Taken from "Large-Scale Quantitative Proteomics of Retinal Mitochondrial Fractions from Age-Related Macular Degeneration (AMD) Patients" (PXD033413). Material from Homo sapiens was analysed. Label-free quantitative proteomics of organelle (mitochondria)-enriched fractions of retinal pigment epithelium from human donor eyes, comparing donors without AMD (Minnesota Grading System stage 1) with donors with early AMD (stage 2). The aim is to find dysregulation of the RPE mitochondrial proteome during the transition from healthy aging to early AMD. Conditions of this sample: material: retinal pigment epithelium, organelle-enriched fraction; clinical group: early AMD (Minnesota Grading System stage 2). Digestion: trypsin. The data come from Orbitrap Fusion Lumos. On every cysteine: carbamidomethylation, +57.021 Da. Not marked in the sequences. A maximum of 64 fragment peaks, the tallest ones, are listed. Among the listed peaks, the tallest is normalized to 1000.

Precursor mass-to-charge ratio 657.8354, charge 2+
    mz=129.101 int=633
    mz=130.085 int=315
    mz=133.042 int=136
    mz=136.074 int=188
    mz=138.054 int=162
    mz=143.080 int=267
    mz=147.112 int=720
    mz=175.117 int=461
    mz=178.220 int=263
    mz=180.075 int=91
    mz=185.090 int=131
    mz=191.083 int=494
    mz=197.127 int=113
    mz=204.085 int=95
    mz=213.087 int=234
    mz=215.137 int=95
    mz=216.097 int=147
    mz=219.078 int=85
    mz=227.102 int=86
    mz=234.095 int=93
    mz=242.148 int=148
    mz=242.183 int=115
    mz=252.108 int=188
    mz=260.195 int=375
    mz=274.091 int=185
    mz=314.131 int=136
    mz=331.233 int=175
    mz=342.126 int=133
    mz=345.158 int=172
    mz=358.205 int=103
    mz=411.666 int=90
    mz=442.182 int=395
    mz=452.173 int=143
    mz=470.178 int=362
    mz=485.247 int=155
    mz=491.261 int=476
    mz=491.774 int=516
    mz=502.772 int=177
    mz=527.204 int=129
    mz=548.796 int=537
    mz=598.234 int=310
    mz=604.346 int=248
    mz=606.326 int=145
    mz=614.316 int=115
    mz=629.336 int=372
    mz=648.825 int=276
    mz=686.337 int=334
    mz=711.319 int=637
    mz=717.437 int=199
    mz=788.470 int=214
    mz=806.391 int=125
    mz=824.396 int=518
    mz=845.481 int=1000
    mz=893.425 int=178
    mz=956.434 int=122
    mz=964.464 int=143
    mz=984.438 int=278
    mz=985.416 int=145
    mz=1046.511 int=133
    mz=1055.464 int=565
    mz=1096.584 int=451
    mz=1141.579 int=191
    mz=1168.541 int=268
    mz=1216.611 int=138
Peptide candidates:
#1 SMGGHGALICALK - 99%
Elemental formula: C55H95N17O16S2 | Error: -1.6 ppm | Explained intensity: 69% | Bonds covered: 11 of 12 | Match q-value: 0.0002 | Protein: S-formylglutathione hydrolase (ESD, P10768) | Measured neutral mass: 1313.656 Da | Residues the ladder does not order: none
Assignments: 845.481 [y(8)+] | 147.112 [y(1)+] | 711.319 [b(8)+] | 129.101 [y(1)-H2O+] | 1055.464 [b(11)+] | 548.796 [y(11)++] | 824.396 [b(9)+] | 491.774 [y(9)++] | 191.083 [a(2)+] | 491.261 [y(4)+] | 1096.584 [y(11)+] | 442.182 [a(5)+] | 260.195 [y(2)+] | 470.178 [b(5)+] | 130.085 [y(1)-NH3+] | 598.234 [b(7)+] | 984.438 [b(10)+] | 648.825 [precursor-H2O++] | 1168.541 [b(12)+] | 604.346 [y(5)+] | 788.470 [y(7)+] | 717.437 [y(6)+] | 252.108 [int(GGH)] | 331.233 [y(3)+] | 345.158 [int(ICA)] | 242.148 [int(GAL)] | 452.173 [b(5)-H2O+] | 133.042 [immonium C(cam)] | 527.204 [b(6)+] | 806.391 [b(9)-H2O+] | 956.434 [a(10)+] | 614.316 [y(12)++] | 242.183 [y(2)-H2O+] | 219.078 [b(2)+]